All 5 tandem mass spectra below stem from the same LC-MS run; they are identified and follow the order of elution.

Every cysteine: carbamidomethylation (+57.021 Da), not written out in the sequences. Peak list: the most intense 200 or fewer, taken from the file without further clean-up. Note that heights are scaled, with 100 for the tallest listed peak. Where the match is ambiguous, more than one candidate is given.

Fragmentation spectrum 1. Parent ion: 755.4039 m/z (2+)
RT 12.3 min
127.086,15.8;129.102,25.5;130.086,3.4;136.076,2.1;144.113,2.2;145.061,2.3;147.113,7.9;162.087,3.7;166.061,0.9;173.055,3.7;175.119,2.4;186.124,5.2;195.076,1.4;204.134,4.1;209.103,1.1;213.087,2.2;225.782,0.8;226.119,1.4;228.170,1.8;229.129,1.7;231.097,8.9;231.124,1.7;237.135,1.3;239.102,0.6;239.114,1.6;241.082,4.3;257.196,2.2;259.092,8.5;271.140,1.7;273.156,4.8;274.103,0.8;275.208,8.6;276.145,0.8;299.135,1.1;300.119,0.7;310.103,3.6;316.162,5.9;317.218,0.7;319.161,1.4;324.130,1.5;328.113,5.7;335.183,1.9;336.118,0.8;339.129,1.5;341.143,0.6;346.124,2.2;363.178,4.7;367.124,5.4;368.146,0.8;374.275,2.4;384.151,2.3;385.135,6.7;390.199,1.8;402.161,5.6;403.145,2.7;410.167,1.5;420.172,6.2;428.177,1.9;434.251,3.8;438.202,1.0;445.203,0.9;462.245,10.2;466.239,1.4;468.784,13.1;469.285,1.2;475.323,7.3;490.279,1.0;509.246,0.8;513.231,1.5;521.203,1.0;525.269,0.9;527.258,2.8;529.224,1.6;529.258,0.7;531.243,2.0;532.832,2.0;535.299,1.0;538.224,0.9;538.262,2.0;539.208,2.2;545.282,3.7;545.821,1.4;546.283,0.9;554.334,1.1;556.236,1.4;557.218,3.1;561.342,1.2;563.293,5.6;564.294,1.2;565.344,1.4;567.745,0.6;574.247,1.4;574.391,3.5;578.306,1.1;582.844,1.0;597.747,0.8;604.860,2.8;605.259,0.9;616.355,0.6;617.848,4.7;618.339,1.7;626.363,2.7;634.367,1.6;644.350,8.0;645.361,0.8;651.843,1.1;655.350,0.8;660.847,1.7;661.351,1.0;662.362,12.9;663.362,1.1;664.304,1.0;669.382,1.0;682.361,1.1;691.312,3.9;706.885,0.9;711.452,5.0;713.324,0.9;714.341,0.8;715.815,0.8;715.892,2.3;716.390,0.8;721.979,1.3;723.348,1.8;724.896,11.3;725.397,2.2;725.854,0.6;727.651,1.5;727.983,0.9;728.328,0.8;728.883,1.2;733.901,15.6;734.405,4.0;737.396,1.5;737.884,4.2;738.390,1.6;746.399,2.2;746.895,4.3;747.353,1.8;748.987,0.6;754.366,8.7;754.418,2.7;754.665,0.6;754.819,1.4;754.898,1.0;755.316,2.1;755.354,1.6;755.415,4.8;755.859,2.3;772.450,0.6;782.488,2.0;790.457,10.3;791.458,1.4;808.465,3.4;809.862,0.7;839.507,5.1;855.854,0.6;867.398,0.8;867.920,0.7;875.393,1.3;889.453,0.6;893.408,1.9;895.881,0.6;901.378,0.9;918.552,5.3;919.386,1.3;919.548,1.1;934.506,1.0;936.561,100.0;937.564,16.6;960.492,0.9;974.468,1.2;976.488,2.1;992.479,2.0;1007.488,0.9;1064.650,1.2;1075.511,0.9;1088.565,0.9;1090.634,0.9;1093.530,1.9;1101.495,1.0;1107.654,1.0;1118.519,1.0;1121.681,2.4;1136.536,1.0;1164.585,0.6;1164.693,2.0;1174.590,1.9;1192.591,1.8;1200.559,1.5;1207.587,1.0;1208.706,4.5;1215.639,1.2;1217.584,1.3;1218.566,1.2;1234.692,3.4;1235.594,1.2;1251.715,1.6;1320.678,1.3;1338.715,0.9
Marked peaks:
147.113 → y1
275.208 → y2
374.275 → y3
475.323 → y4
574.391 → y5
711.452 → y6
782.488 → y7
839.507 → y8
936.561 → y9
468.784 → y9²⁺
1107.654 → y10
554.334 → y10²⁺
1164.693 → y11
582.844 → y11²⁺
1251.715 → y12
626.363 → y12²⁺
259.092 → b2
346.124 → b3
403.145 → b4
574.247 → b5
1136.536 → b11
1235.594 → b12
129.102 → y1-H2O
130.086 → y1-NH3
257.196 → y2-H2O
918.552 → y9-H2O
1090.634 → y10-NH3
545.821 → y10-NH3²⁺
1234.692 → y12-NH3
617.848 → y12-NH3²⁺
241.082 → b2-H2O
328.113 → b3-H2O
385.135 → b4-H2O
556.236 → b5-H2O
557.218 → b5-NH3
919.386 → b9-NH3
1118.519 → b11-H2O
1217.584 → b12-H2O
1218.566 → b12-NH3
231.097 → a2
746.399 → precursor-H2O²⁺
746.895 → precursor-NH3²⁺
145.061 → int. SG
209.103 → int. AH
226.119 → int. PGA
228.170 → int. VK
229.129 → int. GK(carb)
237.135 → int. HV
274.103 → int. ESG
316.162 → int. SGK(carb)
363.178 → int. PGAH
445.203 → int. ESGK(carb)
462.245 → int. PGAHV
563.293 → int. PGAHVT
469.285 → y9²⁺+i
564.294 → int. PGAHVT+i
919.548 → y9-H2O+i
937.564 → y9+i
Possible peptides: {"EESGK(carb)PGAHVTVKK": "99%"}
Error: -1.0 ppm
Matched intensity: 51%

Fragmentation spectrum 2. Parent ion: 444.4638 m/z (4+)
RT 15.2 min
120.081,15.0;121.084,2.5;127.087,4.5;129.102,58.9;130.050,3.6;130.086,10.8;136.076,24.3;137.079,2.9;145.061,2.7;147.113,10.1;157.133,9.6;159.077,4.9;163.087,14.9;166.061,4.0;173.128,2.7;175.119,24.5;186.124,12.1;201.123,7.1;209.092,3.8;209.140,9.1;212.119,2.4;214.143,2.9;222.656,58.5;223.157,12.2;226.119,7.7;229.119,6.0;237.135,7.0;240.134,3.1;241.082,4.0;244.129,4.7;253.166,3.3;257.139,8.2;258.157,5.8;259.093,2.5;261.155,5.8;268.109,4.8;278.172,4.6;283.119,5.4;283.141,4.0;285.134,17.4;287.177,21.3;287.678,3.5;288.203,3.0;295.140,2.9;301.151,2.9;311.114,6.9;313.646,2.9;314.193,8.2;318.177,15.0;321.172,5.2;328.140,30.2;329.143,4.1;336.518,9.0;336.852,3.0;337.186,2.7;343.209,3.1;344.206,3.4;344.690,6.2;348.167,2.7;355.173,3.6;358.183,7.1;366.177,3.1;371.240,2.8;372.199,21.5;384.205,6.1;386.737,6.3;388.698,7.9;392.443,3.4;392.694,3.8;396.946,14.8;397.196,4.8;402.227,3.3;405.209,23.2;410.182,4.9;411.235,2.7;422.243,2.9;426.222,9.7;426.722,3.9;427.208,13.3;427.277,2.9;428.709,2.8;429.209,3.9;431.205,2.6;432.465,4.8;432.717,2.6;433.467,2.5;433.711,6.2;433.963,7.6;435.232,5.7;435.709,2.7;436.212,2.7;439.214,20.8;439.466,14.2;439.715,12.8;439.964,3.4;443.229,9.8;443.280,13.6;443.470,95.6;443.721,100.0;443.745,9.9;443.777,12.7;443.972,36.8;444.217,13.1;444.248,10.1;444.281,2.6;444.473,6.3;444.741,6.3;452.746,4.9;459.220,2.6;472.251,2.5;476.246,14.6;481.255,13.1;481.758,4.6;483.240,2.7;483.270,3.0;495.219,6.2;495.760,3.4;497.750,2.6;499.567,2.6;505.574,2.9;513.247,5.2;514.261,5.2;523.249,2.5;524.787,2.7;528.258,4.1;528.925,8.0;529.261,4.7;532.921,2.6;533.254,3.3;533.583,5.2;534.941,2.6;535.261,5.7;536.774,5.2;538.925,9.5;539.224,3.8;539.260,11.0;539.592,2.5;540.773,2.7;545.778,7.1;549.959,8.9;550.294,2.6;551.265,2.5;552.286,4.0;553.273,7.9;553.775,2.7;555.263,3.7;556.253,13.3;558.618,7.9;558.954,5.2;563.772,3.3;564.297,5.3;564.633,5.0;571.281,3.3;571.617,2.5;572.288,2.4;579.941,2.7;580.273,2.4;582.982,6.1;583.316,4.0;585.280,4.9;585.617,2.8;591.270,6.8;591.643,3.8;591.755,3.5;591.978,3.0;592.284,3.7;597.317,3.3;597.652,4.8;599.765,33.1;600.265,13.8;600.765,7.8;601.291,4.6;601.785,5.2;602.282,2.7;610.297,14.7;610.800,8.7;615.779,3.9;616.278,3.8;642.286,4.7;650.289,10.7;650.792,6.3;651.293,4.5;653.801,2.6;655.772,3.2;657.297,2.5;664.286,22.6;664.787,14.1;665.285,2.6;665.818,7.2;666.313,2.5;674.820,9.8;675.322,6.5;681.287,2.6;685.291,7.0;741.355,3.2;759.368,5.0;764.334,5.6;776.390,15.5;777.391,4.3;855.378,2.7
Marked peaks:
147.113 → y1
261.155 → y2
318.177 → y3
405.209 → y4
476.246 → y5
591.270 → y6
776.390 → y8
388.698 → y8²⁺
452.746 → y9²⁺
481.255 → y10²⁺
321.172 → y10³⁺
545.778 → y11²⁺
610.297 → y12²⁺
674.820 → y13²⁺
483.240 → y14³⁺
528.925 → y15³⁺
396.946 → y15⁴⁺
328.140 → b2
427.208 → b3
556.253 → b4
685.291 → b5
129.102 → y1-H2O
130.086 → y1-NH3
244.129 → y2-NH3
301.151 → y3-NH3
459.220 → y5-NH3
759.368 → y8-NH3
472.251 → y10-H2O²⁺
536.774 → y11-H2O²⁺
601.291 → y12-H2O²⁺
601.785 → y12-NH3²⁺
665.818 → y13-H2O²⁺
163.087 → a1
528.258 → a4
657.297 → a5
592.284 → precursor³⁺
348.167 → int. HVE-H2O
366.177 → int. HVE
371.240 → int. GKGK
495.219 → int. HVEE
120.081 → imm(F)
121.084 → imm(F)+i
329.143 → b2+i
397.196 → y15⁴⁺+i
481.758 → y10²⁺+i
529.261 → y15³⁺+i
602.282 → y12-NH3²⁺+i
610.800 → y12²⁺+i
675.322 → y13²⁺+i
777.391 → y8+i
Possible peptides: {"(carb)-FHVEEEGKGKDASGNK": "99%"}
Error: -1.2 ppm
Matched intensity: 28%

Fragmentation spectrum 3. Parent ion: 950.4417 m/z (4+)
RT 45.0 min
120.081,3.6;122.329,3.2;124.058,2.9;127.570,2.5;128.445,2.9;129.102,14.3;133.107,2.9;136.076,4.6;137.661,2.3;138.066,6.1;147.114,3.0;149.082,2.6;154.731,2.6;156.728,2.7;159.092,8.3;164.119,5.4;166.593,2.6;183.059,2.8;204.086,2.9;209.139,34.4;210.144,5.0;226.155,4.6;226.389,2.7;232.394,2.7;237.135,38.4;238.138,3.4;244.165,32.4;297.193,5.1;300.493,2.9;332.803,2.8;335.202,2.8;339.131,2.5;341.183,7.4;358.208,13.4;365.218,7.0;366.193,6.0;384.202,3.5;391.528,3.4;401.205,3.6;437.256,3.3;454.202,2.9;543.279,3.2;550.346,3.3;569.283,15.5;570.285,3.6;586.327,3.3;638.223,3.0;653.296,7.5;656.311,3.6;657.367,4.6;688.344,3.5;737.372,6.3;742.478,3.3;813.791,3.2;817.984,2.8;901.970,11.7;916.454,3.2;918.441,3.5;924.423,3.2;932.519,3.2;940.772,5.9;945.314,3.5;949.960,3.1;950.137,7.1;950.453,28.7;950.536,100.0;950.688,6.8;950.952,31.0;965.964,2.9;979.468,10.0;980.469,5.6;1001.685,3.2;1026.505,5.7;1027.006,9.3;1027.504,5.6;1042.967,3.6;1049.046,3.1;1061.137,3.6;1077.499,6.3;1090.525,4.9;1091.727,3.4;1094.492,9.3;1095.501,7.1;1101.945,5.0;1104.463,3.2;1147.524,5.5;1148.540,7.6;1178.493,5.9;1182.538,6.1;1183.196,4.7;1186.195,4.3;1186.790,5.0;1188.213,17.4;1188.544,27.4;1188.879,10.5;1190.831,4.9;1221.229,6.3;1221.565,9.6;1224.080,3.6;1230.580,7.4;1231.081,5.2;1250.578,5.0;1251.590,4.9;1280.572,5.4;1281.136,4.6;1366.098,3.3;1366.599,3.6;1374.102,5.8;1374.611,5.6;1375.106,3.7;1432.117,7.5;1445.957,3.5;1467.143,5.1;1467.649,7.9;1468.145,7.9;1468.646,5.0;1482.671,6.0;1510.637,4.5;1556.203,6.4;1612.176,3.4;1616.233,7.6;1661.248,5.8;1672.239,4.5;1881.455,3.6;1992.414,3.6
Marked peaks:
147.114 → y1
244.165 → y2
358.208 → y3
688.344 → y6
979.468 → y9
1094.492 → y10
1280.572 → y11
1482.671 → y13
1026.505 → y18²⁺
1148.540 → y20²⁺
1374.102 → y23²⁺
1467.143 → y25²⁺
237.135 → b2
384.202 → b3
569.283 → b5
737.372 → b7
1147.524 → b30³⁺
129.102 → y1-H2O
226.155 → y2-H2O
341.183 → y3-NH3
366.193 → b3-H2O
1250.578 → b22-H2O²⁺
209.139 → a2
297.193 → int. PAK
120.081 → imm(F)
136.076 → imm(Y)
159.092 → imm(W)
210.144 → a2+i
238.138 → b2+i
570.285 → b5+i
980.469 → y9+i
1027.006 → y18²⁺+i
1027.504 → y18²⁺+2i
1095.501 → y10+i
1374.611 → y23²⁺+i
1375.106 → y23²⁺+2i
1467.649 → y25²⁺+i
1468.145 → y25²⁺+2i
1468.646 → y25²⁺+3i
Possible peptides: {"HVFGQPAKADQCYEDVRVSQTTWDSGFCAVNPK with an M+1 precursor": "90%"}
Matched intensity: 38%

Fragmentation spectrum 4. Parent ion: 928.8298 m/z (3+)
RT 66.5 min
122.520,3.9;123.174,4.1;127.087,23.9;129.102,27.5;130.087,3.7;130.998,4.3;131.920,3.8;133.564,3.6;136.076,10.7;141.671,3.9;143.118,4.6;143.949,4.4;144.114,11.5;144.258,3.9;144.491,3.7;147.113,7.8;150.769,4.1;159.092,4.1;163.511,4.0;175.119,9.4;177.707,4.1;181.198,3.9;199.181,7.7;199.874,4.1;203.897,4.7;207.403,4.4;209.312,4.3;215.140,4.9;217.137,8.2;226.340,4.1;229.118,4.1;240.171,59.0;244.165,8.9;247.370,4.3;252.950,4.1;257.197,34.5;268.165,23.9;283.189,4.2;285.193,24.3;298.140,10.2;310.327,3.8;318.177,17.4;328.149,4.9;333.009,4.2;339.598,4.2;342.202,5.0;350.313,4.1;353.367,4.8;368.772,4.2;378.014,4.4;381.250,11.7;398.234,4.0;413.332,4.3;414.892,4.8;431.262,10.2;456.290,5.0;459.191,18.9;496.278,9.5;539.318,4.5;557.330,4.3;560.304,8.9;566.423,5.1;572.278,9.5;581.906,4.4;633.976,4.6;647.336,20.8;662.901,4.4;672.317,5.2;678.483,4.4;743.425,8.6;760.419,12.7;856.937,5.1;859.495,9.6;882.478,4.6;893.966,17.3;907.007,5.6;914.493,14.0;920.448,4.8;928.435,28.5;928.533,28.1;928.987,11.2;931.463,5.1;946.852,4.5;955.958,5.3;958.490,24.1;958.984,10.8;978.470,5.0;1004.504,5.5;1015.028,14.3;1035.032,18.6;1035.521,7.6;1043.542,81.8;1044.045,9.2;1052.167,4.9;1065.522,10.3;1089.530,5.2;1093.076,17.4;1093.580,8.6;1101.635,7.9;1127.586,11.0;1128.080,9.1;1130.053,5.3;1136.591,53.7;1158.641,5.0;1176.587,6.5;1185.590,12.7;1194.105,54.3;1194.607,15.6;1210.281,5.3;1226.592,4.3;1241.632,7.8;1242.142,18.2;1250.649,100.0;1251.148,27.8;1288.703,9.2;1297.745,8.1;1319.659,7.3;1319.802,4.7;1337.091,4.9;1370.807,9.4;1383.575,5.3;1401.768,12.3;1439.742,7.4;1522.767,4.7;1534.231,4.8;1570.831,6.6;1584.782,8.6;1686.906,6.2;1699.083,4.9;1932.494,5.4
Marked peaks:
147.113 → y1
318.177 → y3
431.262 → y4
560.304 → y5
647.336 → y6
760.419 → y7
859.495 → y8
1101.635 → y10
1370.807 → y12
743.425 → y13²⁺
893.966 → y16²⁺
958.490 → y17²⁺
1015.028 → y18²⁺
1043.542 → y19²⁺
1093.076 → y20²⁺
1136.591 → y21²⁺
1194.105 → y22²⁺
1250.649 → y23²⁺
285.193 → b2
129.102 → y1-H2O
130.087 → y1-NH3
1035.032 → y19-NH3²⁺
1127.586 → y21-H2O²⁺
1185.590 → y22-NH3²⁺
1241.632 → y23-H2O²⁺
1242.142 → y23-NH3²⁺
268.165 → b2-NH3
381.250 → b3-NH3
496.278 → b4-NH3
144.114 → a1
257.197 → a2
229.118 → int. LD
342.202 → int. ILD
958.984 → y17²⁺+i
1044.045 → y19²⁺+i
1093.580 → y20²⁺+i
1128.080 → y21-H2O²⁺+i
1194.607 → y22²⁺+i
1251.148 → y23²⁺+i
Possible peptides: {"(carb)-KILDSVGIEADDDRLNKVISELNGK": "85%", "K(carb)ILDSVGIEADDDRLNKVISELNGK": "15%"}
The fragments leave the site open.
Error: +0.4 ppm
Matched intensity: 55%

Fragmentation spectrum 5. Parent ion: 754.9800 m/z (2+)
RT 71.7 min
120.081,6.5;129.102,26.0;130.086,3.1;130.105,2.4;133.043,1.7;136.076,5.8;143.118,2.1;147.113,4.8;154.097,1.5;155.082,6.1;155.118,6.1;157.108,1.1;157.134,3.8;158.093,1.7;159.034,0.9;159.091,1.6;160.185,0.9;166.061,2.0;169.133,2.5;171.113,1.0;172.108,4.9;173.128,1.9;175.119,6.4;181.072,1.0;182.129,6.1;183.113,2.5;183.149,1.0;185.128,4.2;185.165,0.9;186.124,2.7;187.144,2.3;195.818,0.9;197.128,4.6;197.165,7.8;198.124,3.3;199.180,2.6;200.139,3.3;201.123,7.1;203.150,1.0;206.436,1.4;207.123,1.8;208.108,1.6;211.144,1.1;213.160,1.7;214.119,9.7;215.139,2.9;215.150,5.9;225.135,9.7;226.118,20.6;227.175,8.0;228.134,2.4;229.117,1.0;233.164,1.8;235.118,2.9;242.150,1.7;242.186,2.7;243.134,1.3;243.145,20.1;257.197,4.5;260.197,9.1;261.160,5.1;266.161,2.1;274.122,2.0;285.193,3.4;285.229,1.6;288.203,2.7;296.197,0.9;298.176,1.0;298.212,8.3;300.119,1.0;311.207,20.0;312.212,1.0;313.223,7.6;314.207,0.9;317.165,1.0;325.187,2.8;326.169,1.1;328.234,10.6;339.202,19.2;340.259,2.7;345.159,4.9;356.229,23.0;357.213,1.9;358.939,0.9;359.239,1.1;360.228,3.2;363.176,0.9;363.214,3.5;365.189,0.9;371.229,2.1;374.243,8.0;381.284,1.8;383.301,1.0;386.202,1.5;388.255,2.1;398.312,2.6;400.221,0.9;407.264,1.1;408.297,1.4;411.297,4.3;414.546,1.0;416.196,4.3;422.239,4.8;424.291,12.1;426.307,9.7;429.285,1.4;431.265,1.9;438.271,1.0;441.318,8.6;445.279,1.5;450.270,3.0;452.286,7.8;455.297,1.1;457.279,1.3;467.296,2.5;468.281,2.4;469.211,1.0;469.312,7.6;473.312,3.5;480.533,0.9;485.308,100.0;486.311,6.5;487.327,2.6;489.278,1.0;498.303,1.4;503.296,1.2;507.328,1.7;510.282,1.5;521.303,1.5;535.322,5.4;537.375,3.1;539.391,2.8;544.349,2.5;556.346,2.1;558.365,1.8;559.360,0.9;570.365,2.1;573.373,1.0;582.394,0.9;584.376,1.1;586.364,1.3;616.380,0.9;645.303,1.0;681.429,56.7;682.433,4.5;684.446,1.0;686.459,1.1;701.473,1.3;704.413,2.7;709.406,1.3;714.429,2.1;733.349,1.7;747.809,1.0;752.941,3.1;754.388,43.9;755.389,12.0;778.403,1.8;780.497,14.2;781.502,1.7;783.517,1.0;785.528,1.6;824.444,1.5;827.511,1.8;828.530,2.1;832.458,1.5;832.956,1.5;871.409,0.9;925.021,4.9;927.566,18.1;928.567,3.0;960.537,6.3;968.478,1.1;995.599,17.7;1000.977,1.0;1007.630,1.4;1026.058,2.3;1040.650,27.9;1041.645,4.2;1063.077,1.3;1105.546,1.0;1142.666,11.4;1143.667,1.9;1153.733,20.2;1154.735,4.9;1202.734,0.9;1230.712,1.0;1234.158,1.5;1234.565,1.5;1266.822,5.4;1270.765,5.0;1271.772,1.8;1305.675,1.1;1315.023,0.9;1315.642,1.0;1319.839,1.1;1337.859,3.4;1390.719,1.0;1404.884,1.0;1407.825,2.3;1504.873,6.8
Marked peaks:
147.113 → y1
260.197 → y2
388.255 → y3
485.308 → y4
584.376 → y5
681.429 → y6
780.497 → y7
927.566 → y8
1040.650 → y9
1153.733 → y10
1266.822 → y11
1337.859 → y12
172.108 → b1
243.145 → b2
356.229 → b3
469.312 → b4
582.394 → b5
828.530 → b7
129.102 → y1-H2O
130.086 → y1-NH3
242.186 → y2-H2O
371.229 → y3-NH3
467.296 → y4-H2O
468.281 → y4-NH3
225.135 → b2-H2O
226.118 → b2-NH3
339.202 → b3-NH3
452.286 → b4-NH3
1007.630 → b9-NH3
616.380 → b11-H2O²⁺
215.150 → a2
328.234 → a3
441.318 → a4
157.134 → int. AI-CO
169.133 → int. VP-CO
185.128 → int. AI
197.128 → int. VP
199.180 → int. II-CO
227.175 → int. II
233.164 → int. IF-CO
242.150 → int. QL
261.160 → int. IF
296.197 → int. VPV
298.212 → int. AII
325.187 → int. VPQ
340.259 → int. III
360.228 → int. IFV
374.243 → int. IIF
411.297 → int. AIII
422.239 → int. PVPQ
438.271 → int. VPQL
457.279 → int. IFVP
473.312 → int. IIFV
487.327 → int. IIIF
535.322 → int. PVPQL
120.081 → imm(F)
130.105 → y1-H2O+i
486.311 → y4+i
682.433 → y6+i
781.502 → y7+i
928.567 → y8+i
1041.645 → y9+i
1154.735 → y10+i
Possible peptides: {"(carb)-KAIIIFVPVPQLK": "99%"}
Error: -2.4 ppm
Matched intensity: 58%

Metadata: Species sampled: Homo sapiens. Sample conditions: clinical group: histologically normal; time: adult; material: natural killer cells; extract: basic reversed-phase peptide fractionation; method: basic reversed-phase fractionation, LTQ Orbitrap Elite; fraction: 01. Digestion: trypsin. Fragmentation: HCD.